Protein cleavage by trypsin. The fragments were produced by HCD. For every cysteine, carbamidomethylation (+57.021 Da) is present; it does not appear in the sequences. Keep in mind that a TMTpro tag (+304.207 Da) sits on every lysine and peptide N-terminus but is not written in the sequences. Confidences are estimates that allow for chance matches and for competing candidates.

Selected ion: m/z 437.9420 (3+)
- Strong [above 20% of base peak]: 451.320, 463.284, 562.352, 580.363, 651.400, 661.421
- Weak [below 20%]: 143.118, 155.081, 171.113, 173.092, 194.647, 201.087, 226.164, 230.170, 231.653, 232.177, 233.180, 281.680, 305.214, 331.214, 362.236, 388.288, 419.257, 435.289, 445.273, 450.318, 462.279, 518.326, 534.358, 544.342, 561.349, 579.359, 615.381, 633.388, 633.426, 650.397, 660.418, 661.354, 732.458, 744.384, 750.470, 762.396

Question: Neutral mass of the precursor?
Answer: 1310.804 Da, i.e. (m/z − 1.00728) × 3.

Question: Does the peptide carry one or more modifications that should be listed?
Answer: The answer is no.

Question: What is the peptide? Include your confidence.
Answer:
#1 GTVVAEK	0.99

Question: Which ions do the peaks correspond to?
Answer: {"y1": 451.32, "y1²⁺": 226.16, "y2": 580.36, "y3": 651.40, "y4": 750.47, "b1": 362.24, "b2": 463.28, "b3": 562.35, "b4": 661.42, "b5": 732.46, "y2-H2O²⁺": 281.68, "y3-H2O": 633.39, "b2-H2O": 445.27, "b3-H2O": 544.34, "a2": 435.29, "a3": 534.36, "a4": 633.43, "internal VA-CO": 143.12, "internal VA": 171.11, "internal AE-CO": 173.09, "internal AE": 201.09, "cleaved tag": 305.21}

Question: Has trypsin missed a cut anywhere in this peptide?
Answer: None were missed.